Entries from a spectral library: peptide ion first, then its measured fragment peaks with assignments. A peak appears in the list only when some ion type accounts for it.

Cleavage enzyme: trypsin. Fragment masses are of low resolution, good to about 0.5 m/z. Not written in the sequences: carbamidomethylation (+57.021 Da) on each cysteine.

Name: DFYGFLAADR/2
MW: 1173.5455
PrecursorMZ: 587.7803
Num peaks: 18
235.1 31 a2+
263.1 18 b2+
290.1 13 y2+
361.2 30 y3+
426.2 14 b3+
432.3 67 y4+
456.7 39 y8++
483.2 19 b4+
545.4 80 y5+
612.3 8 b5-H2O+
630.3 32 b5+
692.4 35 y6+
743.3 36 b6+
749.5 100 y7+
796.4 8 b7-H2O+
814.4 25 b7+
885.5 8 b8+
912.5 69 y8+
Confidence: 99%